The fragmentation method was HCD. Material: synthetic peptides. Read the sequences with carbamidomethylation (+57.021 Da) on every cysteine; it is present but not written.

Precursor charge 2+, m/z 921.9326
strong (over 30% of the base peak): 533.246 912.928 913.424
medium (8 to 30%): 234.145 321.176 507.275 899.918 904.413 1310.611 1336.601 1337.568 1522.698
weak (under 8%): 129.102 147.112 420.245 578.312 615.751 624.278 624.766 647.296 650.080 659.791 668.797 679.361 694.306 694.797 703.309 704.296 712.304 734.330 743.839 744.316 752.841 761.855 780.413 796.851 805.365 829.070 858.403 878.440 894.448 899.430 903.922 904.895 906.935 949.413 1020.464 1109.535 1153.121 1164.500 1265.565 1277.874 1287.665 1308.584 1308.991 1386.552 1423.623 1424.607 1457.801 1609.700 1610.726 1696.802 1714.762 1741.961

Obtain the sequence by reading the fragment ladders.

The uncharged mass of the precursor at m/z 921.9326 (2+) is 1841.851 Da.

The y-ion series, read from the C-terminus, with a start of 19.018 (water plus a proton):
y1 147.112: +128.094 = K
y2 234.145: +87.033 = S
y3 321.176: +87.031 = S
y4 420.245: +99.069 = V
y5 507.275: +87.030 = S
y6 578.312: +71.037 = A
y7 679.361: +101.049 = T
y8 780.413: +101.052 = T
y9 894.448: +114.035 = N
y11 1109.535: +215.087 = a gap consistent with N + T, or Q + S
y13 1310.611: +201.076 = a gap consistent with N + S
Subtracting the last y ion from MH+: 532.25 = an unread stretch

Stepping through the b ions from the N-terminus, beginning from a proton (1.007):
b ion 533.246: +532.239 = an unread stretch
b ion 647.296: +114.050 = N
b ion 734.330: +87.034 = S
b ion 949.413: +215.083 = a gap consistent with N + T, or Q + S
b ion 1164.500: +215.087 = a gap consistent with N + T, or Q + S
b ion 1265.565: +101.065 = T
b ion 1336.601: +71.036 = A
b ion 1423.623: +87.022 = S
b ion 1522.698: +99.075 = V
End of the b ladder to MH+ - H2O: 302.15 = an unread stretch

That gives [gap 532.239]NS[gap 215.083]NTTASVSSK; these steps do not settle the rest.

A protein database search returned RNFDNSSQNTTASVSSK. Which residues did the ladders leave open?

- RNFD: calculated 532.239, observed 532.239
- SQ: calculated 215.091, observed 215.083
Total: 1841.850 Da calculated, 1841.851 Da from the precursor.

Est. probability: 99%
Fragment ions: y1 = 147.112 | y2 = 234.145 | y3 = 321.176 | y4 = 420.245 | y5 = 507.275 | y6 = 578.312 | y7 = 679.361 | y8 = 780.413 | y9 = 894.448 | y11 = 1109.535 | y13 = 1310.611 | b4 = 533.246 | b5 = 647.296 | b6 = 734.330 | b8 = 949.413 | b10 = 1164.500 | b11 = 1265.565 | b12 = 1336.601 | b12^2 = 668.797 | b13 = 1423.623 | b13^2 = 712.304 | b14 = 1522.698 | b14^2 = 761.855 | b15 = 1609.700 | b15^2 = 805.365 | y1-H2O = 129.102 | b11-H2O^2 = 624.278 | b11-NH3^2 = 624.766 | b12-H2O^2 = 659.791 | b13-H2O^2 = 703.309 | b14-H2O^2 = 752.841 | b15-NH3^2 = 796.851 | a12 = 1308.584 | precursor-H2O^2 = 912.928 | precursor-NH3^2 = 913.424